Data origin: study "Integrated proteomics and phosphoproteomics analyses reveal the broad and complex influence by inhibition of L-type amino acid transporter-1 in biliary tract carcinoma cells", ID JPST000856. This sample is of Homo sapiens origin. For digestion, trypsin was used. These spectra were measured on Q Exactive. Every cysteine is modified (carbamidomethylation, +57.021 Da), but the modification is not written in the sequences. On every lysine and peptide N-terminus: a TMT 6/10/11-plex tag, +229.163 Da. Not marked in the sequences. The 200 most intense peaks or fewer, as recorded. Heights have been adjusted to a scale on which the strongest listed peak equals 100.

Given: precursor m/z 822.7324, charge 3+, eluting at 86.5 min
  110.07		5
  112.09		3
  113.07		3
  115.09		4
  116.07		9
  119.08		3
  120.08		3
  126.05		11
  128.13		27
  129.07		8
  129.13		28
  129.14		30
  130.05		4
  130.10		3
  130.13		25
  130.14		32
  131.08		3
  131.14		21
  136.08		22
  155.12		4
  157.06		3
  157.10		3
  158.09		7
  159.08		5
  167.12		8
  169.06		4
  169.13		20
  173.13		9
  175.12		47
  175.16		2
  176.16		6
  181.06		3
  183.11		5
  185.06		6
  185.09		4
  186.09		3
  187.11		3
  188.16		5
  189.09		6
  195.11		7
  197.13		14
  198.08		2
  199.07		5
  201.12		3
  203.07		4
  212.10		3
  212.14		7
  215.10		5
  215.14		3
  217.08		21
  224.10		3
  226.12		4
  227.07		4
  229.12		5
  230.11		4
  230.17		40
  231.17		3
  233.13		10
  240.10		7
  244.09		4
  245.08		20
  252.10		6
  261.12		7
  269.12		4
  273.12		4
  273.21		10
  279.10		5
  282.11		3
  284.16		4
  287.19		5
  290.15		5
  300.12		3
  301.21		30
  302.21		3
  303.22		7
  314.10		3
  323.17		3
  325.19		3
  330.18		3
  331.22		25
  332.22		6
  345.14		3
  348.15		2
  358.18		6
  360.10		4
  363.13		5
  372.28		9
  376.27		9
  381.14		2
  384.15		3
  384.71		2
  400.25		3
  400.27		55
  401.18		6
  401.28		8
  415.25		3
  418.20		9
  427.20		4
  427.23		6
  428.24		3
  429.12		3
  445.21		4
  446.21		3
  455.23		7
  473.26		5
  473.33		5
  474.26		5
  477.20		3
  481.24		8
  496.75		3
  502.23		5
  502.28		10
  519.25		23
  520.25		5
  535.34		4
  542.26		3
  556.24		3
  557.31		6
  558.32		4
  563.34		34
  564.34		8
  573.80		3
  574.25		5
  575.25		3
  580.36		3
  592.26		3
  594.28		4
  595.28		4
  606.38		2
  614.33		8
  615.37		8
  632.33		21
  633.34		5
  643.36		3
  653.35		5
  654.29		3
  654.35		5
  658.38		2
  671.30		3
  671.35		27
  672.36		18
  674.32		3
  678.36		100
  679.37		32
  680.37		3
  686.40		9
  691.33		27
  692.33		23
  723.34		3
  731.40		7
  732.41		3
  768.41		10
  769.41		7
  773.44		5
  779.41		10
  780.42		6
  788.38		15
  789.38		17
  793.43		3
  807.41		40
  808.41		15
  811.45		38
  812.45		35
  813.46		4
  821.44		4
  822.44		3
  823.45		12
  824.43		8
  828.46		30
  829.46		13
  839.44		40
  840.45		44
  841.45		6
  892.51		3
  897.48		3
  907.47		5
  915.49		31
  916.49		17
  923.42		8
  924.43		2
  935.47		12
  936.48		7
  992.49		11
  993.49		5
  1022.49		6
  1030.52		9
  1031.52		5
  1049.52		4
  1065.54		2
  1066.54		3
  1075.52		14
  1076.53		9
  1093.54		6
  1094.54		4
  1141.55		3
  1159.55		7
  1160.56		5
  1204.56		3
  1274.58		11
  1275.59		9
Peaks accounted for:
175.12: y1+ +R
290.15: y2+ +D
418.20: y3+ +Q
519.25: y4+ +T
632.33: y5+ +L
731.40: y6+ +V
828.46: y7+ +P
915.49: y8+ +S
1030.52: y9+ +D
1159.55: y10+ +E
1274.58: y11+ +D
301.21: b1+ +A
400.27: b2+ +V
563.34: b3+ +Y
678.36: b4+ +D
807.41: b5+ +E
935.47: b6+ +Q
992.49: b7+ +G
1093.54: b8+ +T
158.09: y1-NH3+
273.12: y2-NH3+
401.18: y3-NH3+
502.23: y4-NH3+
614.33: y5-H2O+
897.48: y8-H2O+
1141.55: y10-H2O+
1075.52: b8-H2O+
273.21: a1+
372.28: a2+
535.34: a3+
779.41: a5+
907.47: a6+
1065.54: a8+
131.08: internal GT-CO
157.10: internal SP-CO
159.08: internal GT
169.13: internal PV-CO
173.13: internal TV-CO
183.11: internal TV-H2O
185.06: internal DS-H2O
185.09: internal SP
186.09: internal QG
187.11: internal VD-CO
197.13: internal PV
201.12: internal TV
203.07: internal DS
212.10: internal TQ-H2O
215.10: internal VD
215.14: internal LT
217.08: internal DE-CO
227.07: internal DE-H2O
230.11: internal TQ
244.09: internal QD
245.08: internal DE
279.10: internal YD
282.11: internal DSP-H2O
284.16: internal SPV
300.12: internal DSP
345.14: internal TQD
360.10: internal DED
654.35: internal PVLTQD
112.09: immonium R-NH3
136.08: immonium Y
230.17: cleaved tag
128.13: reporter ion
129.13: reporter ion
129.14: reporter ion
130.13: reporter ion
130.14: reporter ion
131.14: reporter ion
231.17: cleaved tag isotope
302.21: b1+ isotope
401.28: b2+ isotope
520.25: y4+ isotope
564.34: b3+ isotope
633.34: y5+ isotope
679.37: b4+ isotope
680.37: b4+ 2nd isotope
732.41: y6+ isotope
780.42: a5+ isotope
808.41: b5+ isotope
829.46: y7+ isotope
916.49: y8+ isotope
936.48: b6+ isotope
993.49: b7+ isotope
1031.52: y9+ isotope
1066.54: a8+ isotope
1076.53: b8-H2O+ isotope
1094.54: b8+ isotope
1160.56: y10+ isotope
1275.59: y11+ isotope
Call: AVYDEQGTVDEDSPVLTQDR, probability 99%
Calculated monoisotopic mass: 2465.1761 Da
Error: -0.3 ppm
Intensity explained: 60%
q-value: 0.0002
Protein match: DnaJ homolog subfamily C member 9 (DNAJC9, Q8WXX5)
Measured neutral mass: 2465.175 Da